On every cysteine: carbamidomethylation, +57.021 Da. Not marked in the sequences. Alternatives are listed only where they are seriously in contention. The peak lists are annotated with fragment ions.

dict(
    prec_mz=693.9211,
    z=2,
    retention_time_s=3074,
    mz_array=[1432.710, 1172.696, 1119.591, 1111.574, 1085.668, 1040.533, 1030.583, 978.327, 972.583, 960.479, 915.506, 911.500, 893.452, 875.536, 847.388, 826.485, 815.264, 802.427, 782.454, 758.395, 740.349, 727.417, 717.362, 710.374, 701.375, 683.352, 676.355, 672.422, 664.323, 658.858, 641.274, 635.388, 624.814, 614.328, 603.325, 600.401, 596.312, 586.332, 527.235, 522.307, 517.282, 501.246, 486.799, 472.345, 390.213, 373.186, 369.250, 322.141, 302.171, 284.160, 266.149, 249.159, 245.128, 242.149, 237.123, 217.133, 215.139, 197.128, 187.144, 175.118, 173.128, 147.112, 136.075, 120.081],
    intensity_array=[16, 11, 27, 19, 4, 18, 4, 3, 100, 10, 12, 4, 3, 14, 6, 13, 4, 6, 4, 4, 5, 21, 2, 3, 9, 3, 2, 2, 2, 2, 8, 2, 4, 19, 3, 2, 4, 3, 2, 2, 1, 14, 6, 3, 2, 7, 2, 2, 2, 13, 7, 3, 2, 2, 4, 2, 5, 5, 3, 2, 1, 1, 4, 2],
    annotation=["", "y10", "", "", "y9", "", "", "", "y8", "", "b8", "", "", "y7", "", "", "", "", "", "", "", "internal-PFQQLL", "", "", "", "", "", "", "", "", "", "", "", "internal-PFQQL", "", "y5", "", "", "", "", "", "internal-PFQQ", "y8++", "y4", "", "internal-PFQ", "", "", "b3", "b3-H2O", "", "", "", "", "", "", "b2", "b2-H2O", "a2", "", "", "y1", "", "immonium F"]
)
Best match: LTSLPFQQLLVK 99%
PTMs: none; Monoisotopic mass: 1385.8282 Da; Cleavages seen: 7 of 11; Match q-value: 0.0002; Source protein: NTF2-related export protein (PPAR00522_LOCUS16793, A0A7S0V9N3); Measured neutral mass: 1385.828 Da

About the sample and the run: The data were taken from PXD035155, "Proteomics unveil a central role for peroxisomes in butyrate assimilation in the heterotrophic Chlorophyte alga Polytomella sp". The sample is from Polytomella sp. SAG 198.80. Recorded for this sample: strain: SAG 198.80; material: cells; medium: HAP medium with acetate (1 gC/L); time: exponential growth phase. The sample was digested using trypsin. MS/MS acquired on Q Exactive HF.